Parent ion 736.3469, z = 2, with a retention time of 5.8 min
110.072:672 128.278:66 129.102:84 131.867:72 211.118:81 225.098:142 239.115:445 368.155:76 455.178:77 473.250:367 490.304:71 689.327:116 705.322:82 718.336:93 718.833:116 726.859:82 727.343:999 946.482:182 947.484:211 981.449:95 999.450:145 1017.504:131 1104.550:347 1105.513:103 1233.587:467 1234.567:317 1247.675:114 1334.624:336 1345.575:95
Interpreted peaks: 473.250 (y4), 689.327 (y6), 1017.504 (y10), 1104.550 (y11), 1233.587 (y12), 1334.624 (y13), 239.115 (b2), 368.155 (b3), 999.450 (b10), 981.449 (b10-H2O), 211.118 (a2), 727.343 (precursor-H2O++), 110.072 (imm(H))
Rank 1: HTESGSAITDSPNR (probable)
PTMs: none
Formula: C58H94N20O25
Backbone bonds with an ion: 6 of 13
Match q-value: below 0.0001
Source protein: Sporulation stage II protein D, amidase enhancer LytB N-terminal (DEACI_2348, A0A8S0WYU4)
Organism: Acididesulfobacillus acetoxydans

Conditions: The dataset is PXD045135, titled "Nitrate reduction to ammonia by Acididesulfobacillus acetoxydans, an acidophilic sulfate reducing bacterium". The sample material stems from Acididesulfobacillus acetoxydans. Experimental condition: strain: DSM 29876; material: cells; medium: anoxic basal medium with glycerol and yeast extract; time: mid-exponential phase; treatment: nitrate as electron acceptor (20 mM nitrate). The peptides result from digestion with trypsin. Note that the data were acquired on Orbitrap Exploris 480 with HCD fragmentation.